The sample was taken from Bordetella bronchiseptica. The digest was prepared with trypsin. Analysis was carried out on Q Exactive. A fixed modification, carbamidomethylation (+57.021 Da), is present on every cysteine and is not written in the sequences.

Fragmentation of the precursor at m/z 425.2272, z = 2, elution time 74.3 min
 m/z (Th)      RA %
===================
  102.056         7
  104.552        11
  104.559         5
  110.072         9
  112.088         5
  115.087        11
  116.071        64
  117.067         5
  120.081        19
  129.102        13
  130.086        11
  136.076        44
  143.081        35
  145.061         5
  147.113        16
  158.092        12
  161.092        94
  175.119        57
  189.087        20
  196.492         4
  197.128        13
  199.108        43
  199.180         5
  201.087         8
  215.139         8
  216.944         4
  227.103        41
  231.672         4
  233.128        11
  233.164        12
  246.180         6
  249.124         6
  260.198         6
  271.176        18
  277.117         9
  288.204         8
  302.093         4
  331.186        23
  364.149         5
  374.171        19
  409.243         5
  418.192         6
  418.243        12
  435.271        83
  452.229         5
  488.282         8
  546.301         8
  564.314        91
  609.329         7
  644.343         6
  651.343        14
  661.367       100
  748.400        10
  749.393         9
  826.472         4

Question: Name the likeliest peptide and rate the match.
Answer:
  TSPEFIR	0.99

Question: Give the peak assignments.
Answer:
mz,ion
175.119,y1+ +R
288.204,y2+ +I
435.271,y3+ +F
564.314,y4+ +E
661.367,y5+ +P
331.186,y5++
748.400,y6+ +S
189.087,b2+ +TS
158.092,y1-NH3+
271.176,y2-NH3+
418.243,y3-NH3+
546.301,y4-H2O+
644.343,y5-NH3+
161.092,a2+
199.108,internal PE-CO
227.103,internal PE
249.124,internal EF-CO
277.117,internal EF
374.171,internal PEF
102.056,imm(E)
112.088,imm(R-NH3)
120.081,imm(F)

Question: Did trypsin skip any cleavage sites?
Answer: Missed sites: 0.

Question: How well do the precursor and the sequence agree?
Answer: The theoretical m/z is 425.2269, which gives an error of +0.7 ppm.